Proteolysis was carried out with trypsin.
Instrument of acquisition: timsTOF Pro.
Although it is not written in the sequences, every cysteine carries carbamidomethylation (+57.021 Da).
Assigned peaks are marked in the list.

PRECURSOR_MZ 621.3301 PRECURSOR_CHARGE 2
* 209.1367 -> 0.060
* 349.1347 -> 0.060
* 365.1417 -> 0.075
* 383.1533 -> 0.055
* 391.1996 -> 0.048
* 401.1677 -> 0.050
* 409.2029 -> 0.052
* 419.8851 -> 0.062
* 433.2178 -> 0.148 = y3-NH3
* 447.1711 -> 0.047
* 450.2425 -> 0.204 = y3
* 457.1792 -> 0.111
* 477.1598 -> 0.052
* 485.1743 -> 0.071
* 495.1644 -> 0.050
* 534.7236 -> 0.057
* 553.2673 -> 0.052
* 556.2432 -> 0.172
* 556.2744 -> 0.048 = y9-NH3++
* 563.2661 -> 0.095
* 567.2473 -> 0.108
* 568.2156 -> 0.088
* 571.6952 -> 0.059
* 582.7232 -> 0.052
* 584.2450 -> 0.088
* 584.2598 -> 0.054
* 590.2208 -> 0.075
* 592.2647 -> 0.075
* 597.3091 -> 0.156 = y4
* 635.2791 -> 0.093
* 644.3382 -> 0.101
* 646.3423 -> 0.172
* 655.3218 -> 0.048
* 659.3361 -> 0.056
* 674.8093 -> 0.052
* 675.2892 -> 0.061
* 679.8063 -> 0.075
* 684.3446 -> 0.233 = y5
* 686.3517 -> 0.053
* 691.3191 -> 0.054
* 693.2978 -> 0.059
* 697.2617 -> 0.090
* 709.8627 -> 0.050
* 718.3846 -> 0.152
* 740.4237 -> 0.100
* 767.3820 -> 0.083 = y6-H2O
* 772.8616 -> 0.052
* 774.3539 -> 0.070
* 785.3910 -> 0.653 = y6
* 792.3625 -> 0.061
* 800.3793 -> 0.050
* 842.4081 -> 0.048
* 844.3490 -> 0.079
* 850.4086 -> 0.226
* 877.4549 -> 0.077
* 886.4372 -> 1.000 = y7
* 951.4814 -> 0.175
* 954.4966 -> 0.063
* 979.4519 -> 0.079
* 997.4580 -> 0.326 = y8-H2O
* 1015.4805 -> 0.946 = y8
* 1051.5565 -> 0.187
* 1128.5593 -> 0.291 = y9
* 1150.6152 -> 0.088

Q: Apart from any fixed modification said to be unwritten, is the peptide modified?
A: No, there is none to report.

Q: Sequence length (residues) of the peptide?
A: Residues: 10.

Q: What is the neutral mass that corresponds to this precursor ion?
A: (m/z − 1.00728) × 2 = 1240.646 Da.

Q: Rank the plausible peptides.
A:
1. ILETTSFFQR [almost certain, 99%]